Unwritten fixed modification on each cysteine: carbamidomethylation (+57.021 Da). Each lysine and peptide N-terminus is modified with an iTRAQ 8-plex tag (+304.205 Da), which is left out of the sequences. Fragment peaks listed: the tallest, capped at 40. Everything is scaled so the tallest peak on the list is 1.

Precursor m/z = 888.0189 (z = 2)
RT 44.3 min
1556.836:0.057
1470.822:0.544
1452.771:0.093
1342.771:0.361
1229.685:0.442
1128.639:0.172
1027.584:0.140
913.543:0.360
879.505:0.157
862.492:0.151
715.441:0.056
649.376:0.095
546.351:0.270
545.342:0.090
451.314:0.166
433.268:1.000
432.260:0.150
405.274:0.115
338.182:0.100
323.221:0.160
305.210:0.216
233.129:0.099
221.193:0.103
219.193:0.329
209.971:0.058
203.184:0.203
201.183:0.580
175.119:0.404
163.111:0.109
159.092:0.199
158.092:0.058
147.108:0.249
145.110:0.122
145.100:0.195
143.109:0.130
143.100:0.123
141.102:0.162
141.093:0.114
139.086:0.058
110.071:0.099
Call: QITTNPTGILGTVR
Reliability: secure
Molecular formula: C70[13C]7H135N22[15N]O24 | Theoretical neutral mass: 1774.0256 Da | Mass error: -1.3 ppm | Explained intensity: 50% | Backbone bonds with an ion: 9 of 13 | Protein match: Uncharacterized protein (PCOR1329_LOCUS26625, A0ABN9S9G2) | Location: 127-140 | Observed mass: 1774.023 Da | Order not fixed by the main ion series: P6-T7, G8-I9, G11-V13
Annotated peaks: y1 175.119; y4 432.260; y5 545.342; y7 715.441; y9 913.543; y10 1027.584; y11 1128.639; y12 1229.685; y13 1342.771; b1 433.268; b2 546.351; b5 862.492; y1-NH3 158.092; a1 405.274; precursor-NH3^2+ 879.505; tag ion 305.210

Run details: The analysed material came from Prorocentrum donghaiense. Trizol protein extraction, reduction/alkylation, trypsin digestion, C18 desalting, iTRAQ 8-plex labelling, high-pH reversed-phase fractionation, nano-LC-MS/MS on a Q Exactive. Recorded for this sample: material: cells; medium: K medium in filtered seawater (30 psu); itraq mix: 19, 22, 25 and 28 °C, two biological replicates each. Enzyme used for proteolysis: trypsin. Note that the data were acquired on Q Exactive with HCD fragmentation.